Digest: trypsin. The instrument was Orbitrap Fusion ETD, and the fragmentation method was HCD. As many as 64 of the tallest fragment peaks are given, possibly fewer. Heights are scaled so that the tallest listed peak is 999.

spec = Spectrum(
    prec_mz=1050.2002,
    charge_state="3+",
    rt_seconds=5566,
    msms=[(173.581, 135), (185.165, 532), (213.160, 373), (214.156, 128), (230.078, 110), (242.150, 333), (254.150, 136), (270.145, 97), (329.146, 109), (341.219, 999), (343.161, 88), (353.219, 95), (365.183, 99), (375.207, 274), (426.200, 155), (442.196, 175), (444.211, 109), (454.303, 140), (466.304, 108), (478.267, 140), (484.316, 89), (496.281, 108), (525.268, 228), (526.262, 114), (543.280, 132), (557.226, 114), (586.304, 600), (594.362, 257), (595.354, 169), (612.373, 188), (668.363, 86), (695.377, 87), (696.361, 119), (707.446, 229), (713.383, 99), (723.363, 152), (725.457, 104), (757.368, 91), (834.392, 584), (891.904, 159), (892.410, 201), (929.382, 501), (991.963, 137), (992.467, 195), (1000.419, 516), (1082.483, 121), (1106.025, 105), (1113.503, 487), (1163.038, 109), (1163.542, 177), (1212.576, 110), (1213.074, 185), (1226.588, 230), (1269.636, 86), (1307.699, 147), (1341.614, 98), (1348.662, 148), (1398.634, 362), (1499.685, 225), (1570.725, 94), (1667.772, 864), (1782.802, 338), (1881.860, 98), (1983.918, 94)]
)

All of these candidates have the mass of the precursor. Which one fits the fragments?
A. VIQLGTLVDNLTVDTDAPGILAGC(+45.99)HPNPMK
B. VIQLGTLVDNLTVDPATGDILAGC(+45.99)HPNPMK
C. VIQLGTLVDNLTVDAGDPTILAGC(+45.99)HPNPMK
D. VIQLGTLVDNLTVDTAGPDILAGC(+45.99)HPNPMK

Final answer: B, VIQLGTLVDNLTVDPATGDILAGC(+45.99)HPNPMK. Matched b and y ions: 20 for A, 24 for B, 20 for C and 21 for D.

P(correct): 0.99
Marked peaks: 185.165: a2 | 213.160: b2 | 214.156: int IQ-CO | 230.078: int DN | 242.150: int IQ | 270.145: int PAT | 329.146: int VDN | 341.219: b3 | 343.161: int DNL | 375.207: y3 | 442.196: int PATGD | 444.211: int DNLT | 454.303: b4 | 586.304: y5 | 594.362: b6-H2O | 612.373: b6 | 707.446: b7-H2O | 723.363: y6 | 725.457: b7 | 834.392: y16^2+ | 891.904: y17^2+ | 892.410: y17^2+ isotope | 929.382: y8 | 991.963: y19^2+ | 992.467: y19^2+ isotope | 1000.419: y9 | 1113.503: y10 | 1163.038: y22^2+ | 1163.542: y22^2+ isotope | 1212.576: y23^2+ | 1213.074: y23^2+ isotope | 1226.588: y11 | 1341.614: y12 | 1398.634: y13 | 1499.685: y14 | 1570.725: y15 | 1667.772: y16 | 1782.802: y17 | 1881.860: y18